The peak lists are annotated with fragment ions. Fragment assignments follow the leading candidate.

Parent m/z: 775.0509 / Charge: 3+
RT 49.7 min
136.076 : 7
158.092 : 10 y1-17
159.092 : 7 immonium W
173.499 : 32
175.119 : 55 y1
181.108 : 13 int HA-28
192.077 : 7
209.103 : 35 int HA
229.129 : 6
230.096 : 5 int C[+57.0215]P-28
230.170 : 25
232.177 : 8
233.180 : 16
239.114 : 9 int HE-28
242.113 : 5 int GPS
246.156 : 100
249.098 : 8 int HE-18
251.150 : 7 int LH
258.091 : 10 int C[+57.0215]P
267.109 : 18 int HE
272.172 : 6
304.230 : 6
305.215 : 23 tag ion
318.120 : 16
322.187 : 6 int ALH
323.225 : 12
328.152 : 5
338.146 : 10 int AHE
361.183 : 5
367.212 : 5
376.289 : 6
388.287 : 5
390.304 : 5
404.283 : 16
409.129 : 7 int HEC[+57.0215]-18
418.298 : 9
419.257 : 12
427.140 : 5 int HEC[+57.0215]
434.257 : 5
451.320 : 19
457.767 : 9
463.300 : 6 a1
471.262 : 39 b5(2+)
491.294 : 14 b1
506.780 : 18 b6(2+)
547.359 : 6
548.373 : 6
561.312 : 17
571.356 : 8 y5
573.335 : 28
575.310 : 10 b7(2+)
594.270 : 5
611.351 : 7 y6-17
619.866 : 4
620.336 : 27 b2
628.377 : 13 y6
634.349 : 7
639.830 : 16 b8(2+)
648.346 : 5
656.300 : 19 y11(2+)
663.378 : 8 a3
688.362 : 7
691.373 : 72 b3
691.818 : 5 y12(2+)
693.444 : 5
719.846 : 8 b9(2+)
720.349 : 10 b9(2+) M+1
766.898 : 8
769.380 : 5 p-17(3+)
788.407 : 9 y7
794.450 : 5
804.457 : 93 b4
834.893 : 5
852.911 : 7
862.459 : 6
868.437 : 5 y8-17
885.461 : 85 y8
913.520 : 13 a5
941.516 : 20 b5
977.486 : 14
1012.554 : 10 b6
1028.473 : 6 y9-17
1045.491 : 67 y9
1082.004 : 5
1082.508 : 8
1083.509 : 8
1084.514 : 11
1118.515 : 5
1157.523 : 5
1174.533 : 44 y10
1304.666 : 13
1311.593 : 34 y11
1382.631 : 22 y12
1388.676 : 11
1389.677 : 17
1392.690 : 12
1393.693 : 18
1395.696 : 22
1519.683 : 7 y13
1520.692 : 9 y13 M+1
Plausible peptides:
#1 [+304.2071]-WEALHAHEC[+57.0215]PC[+57.0215]GPSLVR	99%
Modifications: a TMTpro tag on the N-terminus, carbamidomethylation on C9 and carbamidomethylation on C11
Formula: C95[13C]7H156N28[15N]2O28S2
Monoisotopic mass: 2322.1322 Da
Precursor mass error: -0.6 ppm
Matched intensity: 60%
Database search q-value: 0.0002
Protein: Holocytochrome c-type synthase (Hccs, D3ZL85)
Protein positions: 174-190
Species: Rattus norvegicus

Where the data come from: Derived from Rattus norvegicus. Sample details: material: whole brain. The proteins were cleaved with trypsin. Spectra were acquired by HCD fragmentation; the instrument was Orbitrap Fusion.